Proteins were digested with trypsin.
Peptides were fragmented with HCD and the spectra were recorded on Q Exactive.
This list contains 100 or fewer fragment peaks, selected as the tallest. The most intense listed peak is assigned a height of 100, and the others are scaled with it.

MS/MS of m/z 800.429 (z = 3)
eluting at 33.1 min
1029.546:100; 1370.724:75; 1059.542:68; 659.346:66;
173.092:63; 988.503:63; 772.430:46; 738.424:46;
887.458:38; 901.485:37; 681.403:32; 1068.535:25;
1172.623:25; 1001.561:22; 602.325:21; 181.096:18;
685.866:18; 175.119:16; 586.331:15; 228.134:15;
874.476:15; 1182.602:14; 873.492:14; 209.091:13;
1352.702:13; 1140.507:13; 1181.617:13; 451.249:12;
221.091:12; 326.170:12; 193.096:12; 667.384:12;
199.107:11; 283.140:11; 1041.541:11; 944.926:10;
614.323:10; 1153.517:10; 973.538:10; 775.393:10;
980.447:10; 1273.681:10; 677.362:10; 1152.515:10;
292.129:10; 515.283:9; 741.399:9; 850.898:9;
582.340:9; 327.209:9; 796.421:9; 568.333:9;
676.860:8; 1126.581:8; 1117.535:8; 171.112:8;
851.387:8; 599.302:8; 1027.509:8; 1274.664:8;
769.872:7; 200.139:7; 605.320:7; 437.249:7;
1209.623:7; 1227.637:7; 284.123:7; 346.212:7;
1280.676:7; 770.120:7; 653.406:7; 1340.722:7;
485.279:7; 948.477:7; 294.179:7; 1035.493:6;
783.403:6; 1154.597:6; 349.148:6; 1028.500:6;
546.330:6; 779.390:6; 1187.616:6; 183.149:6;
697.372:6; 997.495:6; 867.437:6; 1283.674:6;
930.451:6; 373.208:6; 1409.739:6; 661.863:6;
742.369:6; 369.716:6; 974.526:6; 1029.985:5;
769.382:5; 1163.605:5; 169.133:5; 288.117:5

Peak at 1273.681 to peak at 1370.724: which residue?
The spacing of 97.043 matches proline (P), whose residue mass is 97.053.

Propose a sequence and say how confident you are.
GRIPSAVGYQPTLATDLGGLQER
Match probability: 99%

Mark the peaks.
int(AV) 171.11
int(AT) 173.09
y1 175.12
int(PT-H2O) 181.10
int(GY-CO) 193.10
int(PT) 199.11
int(GY) 221.09
int(AVG) 228.13
int(ATD) 288.12
int(YQ) 292.13
b3 327.21
int(GYQ) 349.15
b8++ 369.72
b9++ 451.25
b6 582.34
int(PTLATD) 599.30
y5 602.33
b12-H2O++ 605.32
b12++ 614.32
a7 653.41
y6 659.35
b13-H2O++ 661.86
y13-H2O++ 676.86
y13-H2O++ isotope 677.36
b7 681.40
y13++ 685.87
b8 738.42
y7 772.43
a9 873.49
y8 887.46
b9 901.49
y9 988.50
b10 1029.55
y10 1059.54
y11 1172.62
b12 1227.64
y12 1273.68
b13 1340.72
y13-H2O 1352.70
y13 1370.72

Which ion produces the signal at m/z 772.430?
Ion y7 is the peak at m/z 772.430: the last 7 residues (LGGLQER), charge 1+.

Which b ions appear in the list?
b3, b6, b7, b8, b9, b10, b12 and b13.

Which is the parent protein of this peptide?
ATP synthase subunit beta (nsatp2.1.1, O82721, Nicotiana sylvestris), residues 355 to 377; number of other genes with the same peptide: 8.

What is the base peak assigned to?
m/z 1029.546 is due to b10, that is, the first 10 residues (GRIPSAVGYQ), charge 1+.